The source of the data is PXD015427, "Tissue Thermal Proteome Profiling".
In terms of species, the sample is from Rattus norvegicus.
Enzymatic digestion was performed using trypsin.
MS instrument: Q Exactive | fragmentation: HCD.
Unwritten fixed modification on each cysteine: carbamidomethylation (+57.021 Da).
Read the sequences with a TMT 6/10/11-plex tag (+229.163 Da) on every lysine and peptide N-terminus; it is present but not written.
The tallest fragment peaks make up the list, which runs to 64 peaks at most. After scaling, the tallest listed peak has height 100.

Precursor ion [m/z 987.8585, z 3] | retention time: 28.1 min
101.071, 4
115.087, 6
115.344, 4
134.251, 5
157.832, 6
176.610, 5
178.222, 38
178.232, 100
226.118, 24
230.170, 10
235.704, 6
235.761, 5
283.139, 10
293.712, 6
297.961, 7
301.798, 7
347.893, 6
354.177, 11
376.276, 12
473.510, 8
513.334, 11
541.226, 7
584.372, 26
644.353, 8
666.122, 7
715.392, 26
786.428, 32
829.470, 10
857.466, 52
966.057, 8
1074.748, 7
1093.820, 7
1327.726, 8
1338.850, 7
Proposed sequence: ASQQAAAPQQAAPGQPQQGSFVAHK
Probability: 90%
Next best: none in contention
Mods: only the fixed ones
Precursor error: -2.9 ppm
Share of listed intensity explained: 49%
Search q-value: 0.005
Precursor neutral mass: 2960.554 Da
Order not fixed by the main ion series: A1-Q4, P8-Q15, P16-V22
Interpreted peaks: 376.276 (y_1), 513.334 (y_2), 584.372 (y_3), 1327.726 (y_10), 644.353 (b_4), 715.392 (b_5), 786.428 (b_6), 857.466 (b_7), 829.470 (a_7), 226.118 (internal APG), 283.139 (internal PGQ), 354.177 (internal PQQ), 101.071 (immonium Q), 230.170 (whole tag)